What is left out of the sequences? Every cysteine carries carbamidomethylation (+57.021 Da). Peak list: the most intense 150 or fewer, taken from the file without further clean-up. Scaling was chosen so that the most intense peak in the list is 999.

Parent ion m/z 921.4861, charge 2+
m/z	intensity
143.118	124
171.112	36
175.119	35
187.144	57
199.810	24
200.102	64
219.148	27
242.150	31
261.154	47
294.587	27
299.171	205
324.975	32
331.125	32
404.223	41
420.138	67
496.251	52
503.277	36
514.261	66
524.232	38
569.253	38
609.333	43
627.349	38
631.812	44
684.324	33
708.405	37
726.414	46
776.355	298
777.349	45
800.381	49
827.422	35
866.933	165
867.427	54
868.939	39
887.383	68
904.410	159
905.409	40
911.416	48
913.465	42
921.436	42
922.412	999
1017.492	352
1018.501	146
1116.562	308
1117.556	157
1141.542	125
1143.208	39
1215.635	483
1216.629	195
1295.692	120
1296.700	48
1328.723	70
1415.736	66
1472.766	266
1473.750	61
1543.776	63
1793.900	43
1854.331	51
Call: AVQAGSIVVLQGGEETQR (prob. 0.99)
Calculated monoisotopic mass: 1840.9643 Da | Precursor error: -3.6 ppm | Matched intensity: 58% | Protein: Xaa-Pro dipeptidase (PEPD, P12955) | Residues: 39-56 | Taxon: Homo sapiens | Neutral mass: 1840.958 Da
Assigned peaks: [(175.12, "y1"), (404.22, "y3"), (776.36, "y7"), (904.41, "y8"), (1017.49, "y9"), (1116.56, "y10"), (1215.64, "y11"), (1328.72, "y12"), (1415.74, "y13"), (1472.77, "y14"), (171.11, "b2"), (299.17, "b3"), (514.26, "b6"), (627.35, "b7"), (726.41, "b8"), (887.38, "y8-17"), (827.42, "y16-18^2"), (496.25, "b6-18"), (609.33, "b7-18"), (708.41, "b8-18"), (143.12, "a2"), (200.10, "int. QA"), (242.15, "int. LQ"), (905.41, "y8 iso1"), (1018.50, "y9 iso1"), (1117.56, "y10 iso1"), (1216.63, "y11 iso1")]

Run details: Species of origin: Homo sapiens. MS2 fragmentation method: HCD.